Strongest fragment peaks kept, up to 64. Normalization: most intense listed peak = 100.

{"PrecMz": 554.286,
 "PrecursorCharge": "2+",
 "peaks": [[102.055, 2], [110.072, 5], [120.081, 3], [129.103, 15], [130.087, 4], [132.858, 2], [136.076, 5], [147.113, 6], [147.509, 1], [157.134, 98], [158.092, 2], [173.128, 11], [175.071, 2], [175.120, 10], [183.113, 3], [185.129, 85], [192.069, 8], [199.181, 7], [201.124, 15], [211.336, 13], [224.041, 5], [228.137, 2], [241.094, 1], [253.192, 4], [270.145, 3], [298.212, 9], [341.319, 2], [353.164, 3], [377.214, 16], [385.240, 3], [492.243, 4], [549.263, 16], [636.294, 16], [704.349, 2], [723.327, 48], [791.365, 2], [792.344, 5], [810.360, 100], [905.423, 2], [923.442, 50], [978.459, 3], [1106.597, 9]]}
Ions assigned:
157.13	a2
158.09	y1-NH3
173.13	internal-LS-CO
175.07	internal-SS
175.12	y1
183.11	internal-LS-H2O
185.13	b2
201.12	internal-LS
298.21	b3
353.16	y7-H2O++
377.21	y3
385.24	b4
492.24	y4
549.26	y5
636.29	y6
723.33	y7
792.34	y8-H2O
810.36	y8
923.44	y9
Interpretation: ALLSSSGDTTR, firm
Elemental formula: C44H78N14O19
Theoretical neutral mass: 1106.5568 Da
Explained intensity: 83%
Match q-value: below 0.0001
Protein match: Uncharacterized protein YbfG (ybfG, O31447)
Position in protein: 275-285
Species: Bacillus subtilis
Observed mass: 1106.557 Da

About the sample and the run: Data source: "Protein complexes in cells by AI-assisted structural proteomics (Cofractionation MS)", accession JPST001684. Sample species: Bacillus subtilis subsp. subtilis str. 168. Recorded for this sample: strain: 168. Peptides were produced with trypsin as the protease. Source instrument: Q Exactive.